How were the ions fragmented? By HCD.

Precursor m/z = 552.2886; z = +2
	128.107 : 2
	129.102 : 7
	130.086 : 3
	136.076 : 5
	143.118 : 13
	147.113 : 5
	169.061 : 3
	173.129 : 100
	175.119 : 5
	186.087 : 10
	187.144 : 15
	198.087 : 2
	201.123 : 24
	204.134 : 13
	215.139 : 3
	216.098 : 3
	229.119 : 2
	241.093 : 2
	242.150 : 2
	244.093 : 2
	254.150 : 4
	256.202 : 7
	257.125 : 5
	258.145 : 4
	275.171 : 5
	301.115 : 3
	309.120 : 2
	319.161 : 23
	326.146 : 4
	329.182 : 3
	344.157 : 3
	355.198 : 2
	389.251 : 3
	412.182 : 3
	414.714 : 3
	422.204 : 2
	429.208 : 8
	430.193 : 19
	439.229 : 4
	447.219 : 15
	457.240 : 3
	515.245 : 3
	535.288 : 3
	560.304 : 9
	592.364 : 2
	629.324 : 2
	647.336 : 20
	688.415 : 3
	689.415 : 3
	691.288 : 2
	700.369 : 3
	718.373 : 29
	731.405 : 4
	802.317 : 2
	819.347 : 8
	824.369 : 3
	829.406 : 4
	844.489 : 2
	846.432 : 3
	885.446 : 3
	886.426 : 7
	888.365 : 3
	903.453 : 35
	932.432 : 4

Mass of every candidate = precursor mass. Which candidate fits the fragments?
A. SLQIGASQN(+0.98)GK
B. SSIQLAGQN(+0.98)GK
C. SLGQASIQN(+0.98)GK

The peptide is SLGQASIQN(+0.98)GK (C).

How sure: confident
Assigned peaks: 129.10 y1-H2O; 130.09 y1-NH3; 147.11 y1; 173.13 a2; 186.09 internal GQ; 201.12 b2; 204.13 y2; 216.10 internal QN(+0.98)-CO; 242.15 internal IQ; 244.09 internal QN(+0.98); 257.13 internal GQA; 258.15 b3; 301.12 internal QN(+0.98)G; 319.16 y3; 329.18 internal SIQ; 344.16 internal GQAS; 414.71 y8-H2O++; 429.21 y4-H2O; 430.19 y4-NH3; 439.23 b5-H2O; 447.22 y4; 457.24 b5; 560.30 y5; 629.32 y6-H2O; 647.34 y6; 700.37 y7-H2O; 718.37 y7; 829.41 y8-NH3; 846.43 y8; 885.45 y9-H2O; 886.43 y9-NH3; 903.45 y9